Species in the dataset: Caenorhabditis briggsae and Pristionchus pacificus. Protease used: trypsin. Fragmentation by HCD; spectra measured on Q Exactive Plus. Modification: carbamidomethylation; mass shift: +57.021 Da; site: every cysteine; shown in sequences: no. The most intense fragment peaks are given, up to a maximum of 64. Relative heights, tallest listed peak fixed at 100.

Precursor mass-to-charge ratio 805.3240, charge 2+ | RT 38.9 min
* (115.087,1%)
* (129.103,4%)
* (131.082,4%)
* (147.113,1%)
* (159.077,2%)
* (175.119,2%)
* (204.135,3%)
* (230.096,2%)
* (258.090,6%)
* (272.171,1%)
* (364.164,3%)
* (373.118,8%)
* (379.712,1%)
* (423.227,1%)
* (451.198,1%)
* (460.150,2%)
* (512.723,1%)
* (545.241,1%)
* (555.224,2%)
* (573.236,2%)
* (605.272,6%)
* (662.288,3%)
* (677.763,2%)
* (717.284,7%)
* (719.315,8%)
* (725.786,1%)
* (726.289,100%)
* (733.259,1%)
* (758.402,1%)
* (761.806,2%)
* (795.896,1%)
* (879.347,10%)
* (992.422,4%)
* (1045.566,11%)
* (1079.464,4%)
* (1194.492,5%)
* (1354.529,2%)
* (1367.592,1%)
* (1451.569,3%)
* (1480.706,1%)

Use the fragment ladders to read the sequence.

Neutral precursor mass: 1608.633 Da, from m/z 805.3240 at charge 2+.

y ions in order from the C-terminus, measured from water plus a proton (19.018):
y1 147.113: +128.095 = K
y2 204.135: +57.022 = G
y3 364.164: +160.029 = C(+57.02)
y4 451.198: +87.034 = S
y6 605.272: +154.074 = a gap (could be G + P, in either order)
y7 662.288: +57.016 = G
y8 719.315: +57.027 = G
y9 879.347: +160.032 = C(+57.02)
y10 992.422: +113.075 = L/I
y11 1079.464: +87.042 = S
y12 1194.492: +115.028 = D
y13 1354.529: +160.037 = C(+57.02)
y14 1451.569: +97.040 = P
From the final y ion to the whole peptide (MH+): 158.07 = a gap (could be A + S, or G + T, in either order)

Partial sequence: {158.07}PCDSLCGG{154.074}SCGK. L stands for leucine or isoleucine, which have the same mass.

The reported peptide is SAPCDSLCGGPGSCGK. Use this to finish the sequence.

158.07 Da is SA, whose residues add up to 158.069.
154.074 Da is PG, whose residues add up to 154.074.
Whole peptide: calculated 1608.633 Da, measured 1608.633.

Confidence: confident
Matched peaks:
y1-H2O 129.103
a2 131.082
y1 147.113
b2 159.077
y2 204.135
int(PC-CO) 230.096
int(PC) 258.090
y3 364.164
int(PCD) 373.118
y4 451.198
int(PCDS) 460.150
int(PCDSL) 573.236
y6 605.272
y7 662.288
y13^2 677.763
y14-H2O^2 717.284
y8 719.315
y14^2 726.289
y15^2 761.806
y9 879.347
y10 992.422
y11 1079.464
y12 1194.492
y13 1354.529
y14 1451.569